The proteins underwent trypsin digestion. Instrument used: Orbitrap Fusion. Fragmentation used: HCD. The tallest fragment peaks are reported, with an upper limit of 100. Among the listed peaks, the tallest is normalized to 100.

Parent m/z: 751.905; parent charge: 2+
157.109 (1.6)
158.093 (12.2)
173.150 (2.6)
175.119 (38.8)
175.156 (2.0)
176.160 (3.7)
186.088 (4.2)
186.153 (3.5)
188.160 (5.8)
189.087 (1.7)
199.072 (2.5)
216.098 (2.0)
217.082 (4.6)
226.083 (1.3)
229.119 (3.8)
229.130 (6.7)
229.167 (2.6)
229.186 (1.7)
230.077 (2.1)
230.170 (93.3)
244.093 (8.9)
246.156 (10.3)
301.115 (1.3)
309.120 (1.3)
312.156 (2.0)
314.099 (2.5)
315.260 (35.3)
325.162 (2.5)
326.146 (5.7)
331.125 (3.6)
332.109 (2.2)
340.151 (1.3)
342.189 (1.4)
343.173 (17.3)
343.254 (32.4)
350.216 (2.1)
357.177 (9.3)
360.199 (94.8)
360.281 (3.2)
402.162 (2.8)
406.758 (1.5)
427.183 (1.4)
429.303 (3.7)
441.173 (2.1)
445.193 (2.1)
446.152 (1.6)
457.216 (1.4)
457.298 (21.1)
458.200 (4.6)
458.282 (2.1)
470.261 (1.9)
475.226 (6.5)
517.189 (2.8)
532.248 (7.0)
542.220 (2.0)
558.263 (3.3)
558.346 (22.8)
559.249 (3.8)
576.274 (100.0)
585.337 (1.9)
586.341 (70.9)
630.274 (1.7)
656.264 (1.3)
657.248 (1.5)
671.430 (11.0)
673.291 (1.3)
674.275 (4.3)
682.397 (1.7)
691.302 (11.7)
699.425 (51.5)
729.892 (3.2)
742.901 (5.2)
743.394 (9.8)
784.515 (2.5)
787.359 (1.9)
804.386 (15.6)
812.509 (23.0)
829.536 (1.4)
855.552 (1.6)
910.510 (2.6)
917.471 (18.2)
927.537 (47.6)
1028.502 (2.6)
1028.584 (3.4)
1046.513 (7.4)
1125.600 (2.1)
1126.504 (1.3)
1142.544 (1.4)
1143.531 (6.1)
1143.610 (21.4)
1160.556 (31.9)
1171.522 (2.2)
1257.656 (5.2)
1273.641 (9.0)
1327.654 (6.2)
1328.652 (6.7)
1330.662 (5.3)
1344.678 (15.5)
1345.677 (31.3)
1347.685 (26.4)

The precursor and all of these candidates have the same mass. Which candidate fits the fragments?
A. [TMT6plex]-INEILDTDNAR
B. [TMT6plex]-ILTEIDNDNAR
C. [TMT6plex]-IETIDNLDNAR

A, that is, [TMT6plex]-INEILDTDNAR. Number of matched b and y ions: 19 for A, 9 for B and 9 for C.

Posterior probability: 99%
Interpreted peaks: 175.119 is y1, 246.156 is y2, 360.199 is y3, 475.226 is y4, 576.274 is y5, 691.302 is y6, 804.386 is y7, 917.471 is y8, 1046.513 is y9, 1160.556 is y10, 343.254 is b1, 457.298 is b2, 586.341 is b3, 699.425 is b4, 812.509 is b5, 927.537 is b6, 1028.584 is b7, 1143.610 is b8, 1257.656 is b9, 157.109 is y1-H2O, 158.093 is y1-NH3, 229.130 is y2-NH3, 342.189 is y3-H2O, 343.173 is y3-NH3, 457.216 is y4-H2O, 458.200 is y4-NH3, 558.263 is y5-H2O, 559.249 is y5-NH3, 673.291 is y6-H2O, 674.275 is y6-NH3, 787.359 is y7-NH3, 1028.502 is y9-H2O, 1142.544 is y10-H2O, 1143.531 is y10-NH3, 682.397 is b4-NH3, 910.510 is b6-NH3, 1125.600 is b8-H2O, 315.260 is a1, 429.303 is a2, 558.346 is a3, 671.430 is a4, 784.515 is a5, 742.901 is p-H2O 2+, 743.394 is p-NH3 2+, 186.088 is int(NA), 189.087 is int(DT-CO), 199.072 is int(DT-H2O), 216.098 is int(NE-CO), 217.082 is int(DT), 226.083 is int(NE-H2O), 229.119 is int(LD), 230.077 is int(DN), 244.093 is int(NE), 301.115 is int(DNA), 314.099 is int(DTD-H2O), 331.125 is int(TDN), 332.109 is int(DTD), 357.177 is int(NEI), 402.162 is int(TDNA), 445.193 is int(LDTD), 446.152 is int(DTDN), 470.261 is int(NEIL), 230.170 is intact tag